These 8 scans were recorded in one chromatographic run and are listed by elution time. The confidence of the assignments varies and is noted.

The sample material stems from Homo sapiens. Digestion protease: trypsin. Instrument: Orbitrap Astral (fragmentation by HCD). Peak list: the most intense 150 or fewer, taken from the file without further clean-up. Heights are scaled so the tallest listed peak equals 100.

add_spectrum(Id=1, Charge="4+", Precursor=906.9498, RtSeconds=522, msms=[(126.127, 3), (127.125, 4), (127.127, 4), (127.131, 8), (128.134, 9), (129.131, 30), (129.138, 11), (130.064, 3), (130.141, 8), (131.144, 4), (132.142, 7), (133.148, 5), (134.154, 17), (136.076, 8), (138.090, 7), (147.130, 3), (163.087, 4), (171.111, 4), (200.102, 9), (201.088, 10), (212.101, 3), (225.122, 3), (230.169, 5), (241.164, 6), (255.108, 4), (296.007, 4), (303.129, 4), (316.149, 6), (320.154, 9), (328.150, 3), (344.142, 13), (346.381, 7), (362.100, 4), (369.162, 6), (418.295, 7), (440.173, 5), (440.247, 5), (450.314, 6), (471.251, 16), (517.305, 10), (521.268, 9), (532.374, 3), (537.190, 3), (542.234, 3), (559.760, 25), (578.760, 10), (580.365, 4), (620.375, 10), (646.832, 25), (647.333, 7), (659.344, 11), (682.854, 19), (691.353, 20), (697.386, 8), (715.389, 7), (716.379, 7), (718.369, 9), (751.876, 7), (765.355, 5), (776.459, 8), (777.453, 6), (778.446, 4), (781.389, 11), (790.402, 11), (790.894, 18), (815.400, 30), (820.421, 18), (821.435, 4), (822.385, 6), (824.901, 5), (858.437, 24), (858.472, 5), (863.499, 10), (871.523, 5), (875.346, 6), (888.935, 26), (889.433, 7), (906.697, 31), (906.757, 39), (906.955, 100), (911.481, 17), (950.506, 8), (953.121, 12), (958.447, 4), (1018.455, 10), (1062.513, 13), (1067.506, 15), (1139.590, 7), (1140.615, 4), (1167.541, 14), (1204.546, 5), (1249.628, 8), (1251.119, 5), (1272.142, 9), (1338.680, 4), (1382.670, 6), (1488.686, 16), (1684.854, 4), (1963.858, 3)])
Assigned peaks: y4 517.305, y7 +HWA 911.481, y9 +LD 1139.590, y11 +AQ 1338.680, b10++ 682.854, b11++ +A 718.369, b13++ +GS 790.402, b18++ 1062.513, y10-H2O 1249.628, y14-NH3 1684.854, b13-H2O++ 781.389, b14-H2O++ 824.901, b15-H2O++ 888.935, internal-AAG 200.102, internal-SSQ 303.129, Imm-Y 136.076, reporter 126.127, reporter 127.125, reporter 127.127, reporter 127.131, reporter 128.134, reporter 129.131, reporter 129.138, reporter 130.141, reporter 131.144, reporter 132.142, reporter 133.148, reporter 134.154, b15-H2O++ isotope 889.433
First choice: (tmtpro)-DRETDTSALAAGSSQEVTYAQLDHWALTQR
Confidence in the match: 0.90

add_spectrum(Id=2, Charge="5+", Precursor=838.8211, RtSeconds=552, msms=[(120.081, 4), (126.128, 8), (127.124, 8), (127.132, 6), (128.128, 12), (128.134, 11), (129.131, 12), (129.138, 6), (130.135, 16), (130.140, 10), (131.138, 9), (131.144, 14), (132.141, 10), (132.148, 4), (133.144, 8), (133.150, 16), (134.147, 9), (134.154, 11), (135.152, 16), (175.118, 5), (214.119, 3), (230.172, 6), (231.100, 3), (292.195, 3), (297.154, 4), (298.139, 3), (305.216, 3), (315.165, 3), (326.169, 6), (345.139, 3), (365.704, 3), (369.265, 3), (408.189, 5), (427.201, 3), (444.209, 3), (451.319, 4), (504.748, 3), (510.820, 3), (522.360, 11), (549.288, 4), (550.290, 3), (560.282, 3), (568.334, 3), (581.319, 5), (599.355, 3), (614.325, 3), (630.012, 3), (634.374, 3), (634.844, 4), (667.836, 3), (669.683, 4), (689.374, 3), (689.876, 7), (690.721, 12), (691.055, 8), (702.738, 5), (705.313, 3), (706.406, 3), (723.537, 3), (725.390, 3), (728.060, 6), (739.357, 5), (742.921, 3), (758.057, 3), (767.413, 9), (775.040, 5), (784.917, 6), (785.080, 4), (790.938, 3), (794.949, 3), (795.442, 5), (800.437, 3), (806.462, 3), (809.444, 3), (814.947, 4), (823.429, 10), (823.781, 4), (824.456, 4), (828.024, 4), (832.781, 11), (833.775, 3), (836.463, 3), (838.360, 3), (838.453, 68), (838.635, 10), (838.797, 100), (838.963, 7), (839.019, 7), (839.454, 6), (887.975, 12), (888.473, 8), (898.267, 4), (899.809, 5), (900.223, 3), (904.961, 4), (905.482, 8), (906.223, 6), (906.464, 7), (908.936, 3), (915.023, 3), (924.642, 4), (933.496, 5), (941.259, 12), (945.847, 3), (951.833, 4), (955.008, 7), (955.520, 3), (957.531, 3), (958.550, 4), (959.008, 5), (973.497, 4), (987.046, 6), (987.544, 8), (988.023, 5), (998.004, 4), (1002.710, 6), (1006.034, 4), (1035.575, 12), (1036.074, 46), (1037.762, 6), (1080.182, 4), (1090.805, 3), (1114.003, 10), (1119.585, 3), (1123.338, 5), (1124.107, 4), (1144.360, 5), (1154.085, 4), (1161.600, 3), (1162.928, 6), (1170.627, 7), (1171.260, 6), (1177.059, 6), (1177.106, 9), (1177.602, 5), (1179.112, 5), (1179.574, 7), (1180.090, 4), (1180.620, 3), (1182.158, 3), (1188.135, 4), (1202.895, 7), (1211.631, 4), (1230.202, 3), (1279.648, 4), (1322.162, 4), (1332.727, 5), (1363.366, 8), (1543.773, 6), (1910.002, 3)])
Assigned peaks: y1 +K(tmtpro) 451.319, y2 +A 522.360, y12++ 784.917, b1++ +(tmtpro)-K(tmtpro) 369.265, b4++ +PAD 510.820, b5++ +D 568.334, b7++ +QD 689.876, b9++ +PI 794.949, b11++ +DA 887.975, b13++ +LS 988.023, b17++ 1188.135, y7-H2O 1035.575, b17-H2O++ 1179.112, cleaved tag 305.216, reporter 126.128, reporter 127.124, reporter 127.132, reporter 128.128, reporter 128.134, reporter 129.131, reporter 129.138, reporter 130.135, reporter 130.140, reporter 131.138, reporter 131.144, reporter 132.141, reporter 132.148, reporter 133.144, reporter 133.150, reporter 134.147, reporter 134.154, reporter 135.152, b11++ isotope 888.473
First choice: (tmtpro)-K(tmtpro)PADDQDPIDALSGDLDSC(cam)PSTTETSQNTAK(tmtpro)
Confidence in the match: 0.90

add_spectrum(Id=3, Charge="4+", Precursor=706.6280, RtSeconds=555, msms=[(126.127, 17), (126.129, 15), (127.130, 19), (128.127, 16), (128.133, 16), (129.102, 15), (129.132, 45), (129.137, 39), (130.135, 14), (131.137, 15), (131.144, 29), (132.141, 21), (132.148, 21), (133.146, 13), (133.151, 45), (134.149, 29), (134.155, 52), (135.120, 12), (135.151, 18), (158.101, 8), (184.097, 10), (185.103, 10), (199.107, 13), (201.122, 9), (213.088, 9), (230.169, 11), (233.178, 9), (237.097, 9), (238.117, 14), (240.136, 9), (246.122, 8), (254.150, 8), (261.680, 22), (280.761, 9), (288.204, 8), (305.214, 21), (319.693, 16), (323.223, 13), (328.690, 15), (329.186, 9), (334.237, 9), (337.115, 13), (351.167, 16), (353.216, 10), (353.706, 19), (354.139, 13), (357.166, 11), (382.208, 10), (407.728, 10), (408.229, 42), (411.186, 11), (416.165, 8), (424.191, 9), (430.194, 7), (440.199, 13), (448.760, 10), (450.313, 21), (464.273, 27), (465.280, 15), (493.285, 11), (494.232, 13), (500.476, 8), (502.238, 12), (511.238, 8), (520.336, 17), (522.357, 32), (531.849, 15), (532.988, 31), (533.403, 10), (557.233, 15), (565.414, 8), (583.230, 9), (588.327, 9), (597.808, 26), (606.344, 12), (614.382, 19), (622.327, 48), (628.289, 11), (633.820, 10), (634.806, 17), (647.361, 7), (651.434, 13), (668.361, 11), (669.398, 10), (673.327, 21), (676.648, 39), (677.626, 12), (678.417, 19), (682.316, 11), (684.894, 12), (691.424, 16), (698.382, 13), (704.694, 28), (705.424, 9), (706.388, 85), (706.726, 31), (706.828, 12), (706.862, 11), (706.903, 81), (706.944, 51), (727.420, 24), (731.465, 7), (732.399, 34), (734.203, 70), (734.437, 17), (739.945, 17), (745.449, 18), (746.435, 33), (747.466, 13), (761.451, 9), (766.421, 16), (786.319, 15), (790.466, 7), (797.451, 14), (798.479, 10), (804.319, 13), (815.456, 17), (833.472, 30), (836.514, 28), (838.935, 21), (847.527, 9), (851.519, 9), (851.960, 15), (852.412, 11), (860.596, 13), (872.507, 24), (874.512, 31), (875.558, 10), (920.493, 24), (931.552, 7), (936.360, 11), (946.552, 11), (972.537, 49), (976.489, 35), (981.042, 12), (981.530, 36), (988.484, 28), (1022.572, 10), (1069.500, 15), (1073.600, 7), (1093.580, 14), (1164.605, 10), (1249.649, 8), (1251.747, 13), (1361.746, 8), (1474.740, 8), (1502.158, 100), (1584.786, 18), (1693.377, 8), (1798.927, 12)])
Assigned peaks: y2 +AK(tmtpro) 522.357, y2++ 261.680, y5 +LNS 836.514, y7 +DA 1022.572, y10++ +GQQ 668.361, y11++ +Q 732.399, b4 746.435, b5 +S 833.472, b6 +I 946.552, y4-H2O 705.424, y4-H2O++ 353.216, y4-NH3++ 353.706, b5-H2O 815.456, cleaved tag 305.214, reporter 126.127, reporter 126.129, reporter 127.130, reporter 128.127, reporter 128.133, reporter 129.132, reporter 129.137, reporter 130.135, reporter 131.137, reporter 131.144, reporter 132.141, reporter 132.148, reporter 133.146, reporter 133.151, reporter 134.149, reporter 134.155, reporter 135.151
First choice: (tmtpro)-AELQSIEEGVQGQQDALNSAK(tmtpro)
Confidence in the match: 0.90

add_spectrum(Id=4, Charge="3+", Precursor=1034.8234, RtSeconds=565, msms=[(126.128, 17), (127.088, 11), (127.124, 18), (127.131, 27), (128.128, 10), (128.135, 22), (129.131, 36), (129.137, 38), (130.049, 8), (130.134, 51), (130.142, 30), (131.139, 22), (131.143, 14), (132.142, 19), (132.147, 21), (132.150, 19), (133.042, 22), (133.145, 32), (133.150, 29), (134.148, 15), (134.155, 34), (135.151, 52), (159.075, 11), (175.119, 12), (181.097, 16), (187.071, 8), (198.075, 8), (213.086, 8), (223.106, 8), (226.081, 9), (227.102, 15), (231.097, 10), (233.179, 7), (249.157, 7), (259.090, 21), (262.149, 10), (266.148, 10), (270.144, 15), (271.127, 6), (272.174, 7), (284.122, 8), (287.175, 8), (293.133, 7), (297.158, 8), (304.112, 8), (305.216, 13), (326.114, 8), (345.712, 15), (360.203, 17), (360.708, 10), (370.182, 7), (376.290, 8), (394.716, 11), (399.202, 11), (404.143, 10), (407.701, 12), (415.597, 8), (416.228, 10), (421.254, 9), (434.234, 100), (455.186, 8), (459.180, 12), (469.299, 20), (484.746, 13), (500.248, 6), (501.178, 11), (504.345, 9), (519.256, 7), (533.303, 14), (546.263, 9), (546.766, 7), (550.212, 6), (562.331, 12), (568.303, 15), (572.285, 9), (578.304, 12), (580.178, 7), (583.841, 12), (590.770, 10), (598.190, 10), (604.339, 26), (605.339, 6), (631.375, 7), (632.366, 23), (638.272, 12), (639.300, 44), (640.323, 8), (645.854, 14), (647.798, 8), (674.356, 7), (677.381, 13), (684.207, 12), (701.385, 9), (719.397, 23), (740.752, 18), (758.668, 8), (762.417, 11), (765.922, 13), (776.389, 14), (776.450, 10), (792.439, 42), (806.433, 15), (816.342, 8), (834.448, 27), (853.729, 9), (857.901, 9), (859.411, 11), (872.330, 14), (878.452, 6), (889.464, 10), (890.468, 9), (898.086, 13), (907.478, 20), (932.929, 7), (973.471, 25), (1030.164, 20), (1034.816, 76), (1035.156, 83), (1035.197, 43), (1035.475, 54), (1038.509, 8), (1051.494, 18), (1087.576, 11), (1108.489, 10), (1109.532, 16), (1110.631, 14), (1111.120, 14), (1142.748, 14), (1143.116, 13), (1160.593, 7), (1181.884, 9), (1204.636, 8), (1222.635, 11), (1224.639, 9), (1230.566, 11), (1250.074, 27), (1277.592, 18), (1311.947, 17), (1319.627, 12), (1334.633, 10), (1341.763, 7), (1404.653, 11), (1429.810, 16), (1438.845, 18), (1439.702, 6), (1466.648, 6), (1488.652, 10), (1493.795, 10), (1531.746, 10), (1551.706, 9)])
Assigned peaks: y1 +R 175.119, y2 +S 262.149, y4 +AT 434.234, y5 +V 533.303, y6 +A 604.339, y15 1551.706, b5 632.366, b6 +S 719.397, b7 +S 806.433, b8 +T 907.478, b10 +DS 1109.532, b11 +L 1222.635, y4-H2O 416.228, b6-H2O 701.385, b8-H2O 889.464, b12-H2O 1319.627, parent+++ 1034.816, internal-GPE 284.122, internal-STD 304.112, Imm-C(cam) 133.042, cleaved tag 305.216, reporter 126.128, reporter 127.124, reporter 127.131, reporter 128.128, reporter 128.135, reporter 129.131, reporter 129.137, reporter 130.134, reporter 130.142, reporter 131.139, reporter 131.143, reporter 132.142, reporter 132.147, reporter 132.150, reporter 133.145, reporter 133.150, reporter 134.148, reporter 134.155, reporter 135.151, y6 isotope 605.339, b8-H2O isotope 890.468, parent+++ isotope 1035.156
First choice: (tmtpro)-GAGAASSTDSLDTLSNGPEGC(cam)M(ox)VAVATSR
Confidence in the match: 0.60
Alternatives: (tmtpro)-GAGAASSTDSLDTLSNGP(ox)EGC(cam)MVAVATSR [0.25]

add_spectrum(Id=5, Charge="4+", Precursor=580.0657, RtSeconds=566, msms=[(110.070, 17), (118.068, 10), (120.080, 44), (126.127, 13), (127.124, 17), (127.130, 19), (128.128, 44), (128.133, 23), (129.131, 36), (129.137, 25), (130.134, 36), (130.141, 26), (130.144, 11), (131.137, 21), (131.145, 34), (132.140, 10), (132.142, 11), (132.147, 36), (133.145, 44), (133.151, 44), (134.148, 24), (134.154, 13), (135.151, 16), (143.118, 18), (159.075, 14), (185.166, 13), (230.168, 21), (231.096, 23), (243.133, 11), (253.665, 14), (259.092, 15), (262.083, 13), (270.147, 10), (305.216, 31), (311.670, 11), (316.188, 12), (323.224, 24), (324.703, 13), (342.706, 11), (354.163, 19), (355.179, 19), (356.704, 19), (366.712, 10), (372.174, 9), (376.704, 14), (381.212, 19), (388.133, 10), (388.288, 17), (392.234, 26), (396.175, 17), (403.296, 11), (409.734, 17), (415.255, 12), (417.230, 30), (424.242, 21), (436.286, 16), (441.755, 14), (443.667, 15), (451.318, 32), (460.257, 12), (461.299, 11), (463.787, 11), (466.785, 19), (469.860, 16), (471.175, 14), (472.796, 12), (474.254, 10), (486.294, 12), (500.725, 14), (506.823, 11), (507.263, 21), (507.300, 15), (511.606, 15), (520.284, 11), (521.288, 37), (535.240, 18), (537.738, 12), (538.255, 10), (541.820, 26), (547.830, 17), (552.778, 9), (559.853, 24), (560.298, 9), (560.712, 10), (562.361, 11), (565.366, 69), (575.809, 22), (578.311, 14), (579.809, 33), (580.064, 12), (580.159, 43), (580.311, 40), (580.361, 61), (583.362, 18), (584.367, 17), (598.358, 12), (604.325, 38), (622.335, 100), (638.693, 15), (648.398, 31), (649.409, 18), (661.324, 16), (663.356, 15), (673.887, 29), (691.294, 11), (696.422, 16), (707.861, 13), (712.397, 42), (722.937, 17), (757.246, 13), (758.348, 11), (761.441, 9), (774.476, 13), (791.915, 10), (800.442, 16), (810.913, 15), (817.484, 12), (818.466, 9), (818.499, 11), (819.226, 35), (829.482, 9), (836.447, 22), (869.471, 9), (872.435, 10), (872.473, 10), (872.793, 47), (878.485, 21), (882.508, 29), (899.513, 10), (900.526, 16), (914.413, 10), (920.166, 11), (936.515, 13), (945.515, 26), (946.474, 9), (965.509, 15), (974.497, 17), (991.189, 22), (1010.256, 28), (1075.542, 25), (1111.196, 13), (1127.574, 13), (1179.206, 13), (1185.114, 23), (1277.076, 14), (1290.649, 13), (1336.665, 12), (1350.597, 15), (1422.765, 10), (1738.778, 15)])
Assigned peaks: y1 +K(tmtpro) 451.318, y2 +N 565.366, y3 +M(ox) 712.397, y3++ 356.704, y5 +GL 882.508, y5++ 441.755, y7++ +LV 547.830, y11++ 791.915, b2 +(tmtpro)-SE 521.288, b3 +T 622.335, b6 +ITE 965.509, b9 +EEL 1336.665, y3-CH4SO 648.398, y3-CH4SO++ 324.703, y5-CH4SO 818.499, b3-H2O 604.325, b5-H2O 818.466, parent-NH3++++ 575.809, parent++++ 580.064, internal-TIT 316.188, internal-EEL-H2O 354.163, internal-EEL 372.174, internal-EEE 388.133, cleaved tag 305.216, reporter 126.127, reporter 127.124, reporter 127.130, reporter 128.128, reporter 128.133, reporter 129.131, reporter 129.137, reporter 130.134, reporter 130.141, reporter 130.144, reporter 131.137, reporter 131.145, reporter 132.140, reporter 132.142, reporter 132.147, reporter 133.145, reporter 133.151, reporter 134.148, reporter 134.154, reporter 135.151
First choice: (tmtpro)-SETITEEELVGLM(ox)NK(tmtpro)
Confidence in the match: 0.99

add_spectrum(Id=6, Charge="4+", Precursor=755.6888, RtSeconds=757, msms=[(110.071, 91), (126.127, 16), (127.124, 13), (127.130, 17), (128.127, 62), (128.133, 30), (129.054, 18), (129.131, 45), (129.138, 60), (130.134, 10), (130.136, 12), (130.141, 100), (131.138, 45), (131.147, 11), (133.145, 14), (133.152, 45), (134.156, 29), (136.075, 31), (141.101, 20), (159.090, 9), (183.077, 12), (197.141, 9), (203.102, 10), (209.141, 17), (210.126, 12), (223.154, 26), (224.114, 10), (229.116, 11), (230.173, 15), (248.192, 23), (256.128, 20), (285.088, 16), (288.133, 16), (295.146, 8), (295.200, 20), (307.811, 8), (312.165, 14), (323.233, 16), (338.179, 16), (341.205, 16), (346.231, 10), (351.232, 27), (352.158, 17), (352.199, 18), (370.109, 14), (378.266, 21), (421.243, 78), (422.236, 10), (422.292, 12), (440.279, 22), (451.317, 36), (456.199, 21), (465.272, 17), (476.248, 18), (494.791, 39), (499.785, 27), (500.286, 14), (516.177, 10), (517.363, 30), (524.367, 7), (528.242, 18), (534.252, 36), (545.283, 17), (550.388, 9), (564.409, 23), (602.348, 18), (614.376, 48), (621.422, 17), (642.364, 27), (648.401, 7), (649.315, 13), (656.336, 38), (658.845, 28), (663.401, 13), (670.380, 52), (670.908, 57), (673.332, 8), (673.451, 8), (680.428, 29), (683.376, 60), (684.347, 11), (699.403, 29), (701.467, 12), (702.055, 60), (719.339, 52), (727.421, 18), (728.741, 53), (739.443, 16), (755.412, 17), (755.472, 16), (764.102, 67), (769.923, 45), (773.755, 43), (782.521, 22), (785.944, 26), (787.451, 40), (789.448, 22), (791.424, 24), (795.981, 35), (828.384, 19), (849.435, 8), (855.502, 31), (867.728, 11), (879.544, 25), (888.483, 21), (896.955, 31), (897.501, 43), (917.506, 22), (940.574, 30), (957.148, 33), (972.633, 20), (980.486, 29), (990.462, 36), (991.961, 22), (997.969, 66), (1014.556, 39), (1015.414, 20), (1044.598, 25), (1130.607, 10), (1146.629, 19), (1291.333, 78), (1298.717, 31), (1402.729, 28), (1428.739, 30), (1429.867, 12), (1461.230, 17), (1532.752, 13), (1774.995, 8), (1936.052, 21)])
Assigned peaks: y1 +K(tmtpro) 451.317, y2 +L 564.409, y3 +H 701.467, y3++ 351.232, y8++ 614.376, y9++ +I 670.908, y11++ +HL 795.981, b6++ 465.272, b8 +SN 1130.607, b9++ +W 658.845, b18+++ 773.755, y20-H2O++ 1298.717, b4-H2O 739.443, b7-H2O++ 499.785, b13-H2O 1774.995, b13-NH3++ 888.483, a1 378.266, internal-LSH 338.179, Imm-H 110.071, Imm-W 159.090, reporter 126.127, reporter 127.124, reporter 127.130, reporter 128.127, reporter 128.133, reporter 129.131, reporter 129.138, reporter 130.134, reporter 130.136, reporter 130.141, reporter 131.138, reporter 131.147, reporter 133.145, reporter 133.152, reporter 134.156, b7-H2O++ isotope 500.286
First choice: (tmtpro)-TLHTTASNWLHLIPQTLSHLK(tmtpro)
Confidence in the match: 0.90

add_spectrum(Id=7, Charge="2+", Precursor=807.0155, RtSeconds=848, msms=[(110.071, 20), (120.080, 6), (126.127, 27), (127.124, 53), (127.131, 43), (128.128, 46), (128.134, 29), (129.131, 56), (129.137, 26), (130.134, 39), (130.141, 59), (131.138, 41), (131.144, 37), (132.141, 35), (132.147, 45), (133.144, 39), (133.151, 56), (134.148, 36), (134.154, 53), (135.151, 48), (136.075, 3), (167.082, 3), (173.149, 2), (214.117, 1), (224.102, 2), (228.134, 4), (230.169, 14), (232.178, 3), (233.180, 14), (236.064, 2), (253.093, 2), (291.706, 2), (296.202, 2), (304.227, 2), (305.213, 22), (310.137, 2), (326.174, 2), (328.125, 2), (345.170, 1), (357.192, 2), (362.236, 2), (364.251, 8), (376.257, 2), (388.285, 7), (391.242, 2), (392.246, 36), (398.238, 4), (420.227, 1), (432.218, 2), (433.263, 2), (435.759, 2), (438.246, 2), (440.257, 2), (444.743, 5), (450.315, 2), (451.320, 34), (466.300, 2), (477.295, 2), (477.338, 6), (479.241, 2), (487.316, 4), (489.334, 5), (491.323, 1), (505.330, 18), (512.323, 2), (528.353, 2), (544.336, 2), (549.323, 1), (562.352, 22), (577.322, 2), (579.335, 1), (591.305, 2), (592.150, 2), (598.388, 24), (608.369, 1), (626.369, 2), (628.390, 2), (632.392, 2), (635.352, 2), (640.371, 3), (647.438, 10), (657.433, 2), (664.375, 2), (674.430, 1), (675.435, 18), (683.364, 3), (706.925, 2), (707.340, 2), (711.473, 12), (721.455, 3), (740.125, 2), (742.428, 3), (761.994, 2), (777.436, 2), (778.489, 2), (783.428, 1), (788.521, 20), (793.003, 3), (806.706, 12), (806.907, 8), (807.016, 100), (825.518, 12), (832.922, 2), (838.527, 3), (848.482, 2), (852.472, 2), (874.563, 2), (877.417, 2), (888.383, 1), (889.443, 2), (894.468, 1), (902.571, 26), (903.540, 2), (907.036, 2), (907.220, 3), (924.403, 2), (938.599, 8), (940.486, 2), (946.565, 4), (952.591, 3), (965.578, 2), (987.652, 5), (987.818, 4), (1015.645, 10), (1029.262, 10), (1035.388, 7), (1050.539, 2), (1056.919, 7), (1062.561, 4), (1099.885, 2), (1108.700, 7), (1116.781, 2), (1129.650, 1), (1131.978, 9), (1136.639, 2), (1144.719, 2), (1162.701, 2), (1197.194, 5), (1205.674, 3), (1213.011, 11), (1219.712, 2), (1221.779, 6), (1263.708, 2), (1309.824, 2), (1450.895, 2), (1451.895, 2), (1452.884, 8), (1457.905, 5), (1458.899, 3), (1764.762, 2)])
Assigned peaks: y1 +K(tmtpro) 451.320, y2 +F 598.388, y3 +I 711.473, y4 +N 825.518, y5 +L 938.599, y7 +GI 1108.700, y8 +I 1221.779, b1 +(tmtpro)-S 392.246, b2 +I 505.330, b3 +G 562.352, b4 +I 675.435, b5 +L 788.521, b7 +NI 1015.645, b2-H2O 487.316, b3-H2O 544.336, a1 364.251, a2 477.338, a4 647.438, a7 987.652, parent++ 807.016, internal-LN 228.134, internal-GILN 398.238, Imm-F 120.080, cleaved tag 305.213, reporter 126.127, reporter 127.124, reporter 127.131, reporter 128.128, reporter 128.134, reporter 129.131, reporter 129.137, reporter 130.134, reporter 130.141, reporter 131.138, reporter 131.144, reporter 132.141, reporter 132.147, reporter 133.144, reporter 133.151, reporter 134.148, reporter 134.154, reporter 135.151
First choice: (tmtpro)-SIGILNIFK(tmtpro)
Confidence in the match: 0.99

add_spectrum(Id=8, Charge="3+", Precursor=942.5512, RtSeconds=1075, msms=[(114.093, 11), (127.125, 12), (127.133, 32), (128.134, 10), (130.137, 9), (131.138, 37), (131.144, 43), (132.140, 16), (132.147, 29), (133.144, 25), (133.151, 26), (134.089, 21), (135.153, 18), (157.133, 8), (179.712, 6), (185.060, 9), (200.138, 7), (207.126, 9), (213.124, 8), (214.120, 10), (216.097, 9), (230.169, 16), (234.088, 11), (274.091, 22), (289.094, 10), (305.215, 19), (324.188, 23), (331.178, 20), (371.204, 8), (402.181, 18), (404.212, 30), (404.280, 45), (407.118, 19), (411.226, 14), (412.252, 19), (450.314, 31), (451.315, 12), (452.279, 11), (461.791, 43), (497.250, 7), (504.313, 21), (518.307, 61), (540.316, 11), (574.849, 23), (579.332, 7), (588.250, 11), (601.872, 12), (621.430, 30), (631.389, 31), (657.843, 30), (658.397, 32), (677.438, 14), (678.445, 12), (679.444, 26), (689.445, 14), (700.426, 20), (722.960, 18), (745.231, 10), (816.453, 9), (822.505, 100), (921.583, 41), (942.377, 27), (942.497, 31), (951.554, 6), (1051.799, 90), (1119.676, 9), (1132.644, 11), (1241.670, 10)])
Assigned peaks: y3 +AVK(tmtpro) 621.430, y6 +LC(cam)G 951.554, b1 +(tmtpro)-V 404.280, b5 822.505, b6 +V 921.583, y5-NH3++ 411.226, internal-C(cam)GA 289.094, internal-LC(cam)GA 402.181, cleaved tag 305.215, reporter 127.125, reporter 127.133, reporter 128.134, reporter 130.137, reporter 131.138, reporter 131.144, reporter 132.140, reporter 132.147, reporter 133.144, reporter 133.151, reporter 135.153
First choice: (tmtpro)-VFSLAVNLIAIDSQVLC(cam)GAVK(tmtpro)
Confidence in the match: 0.90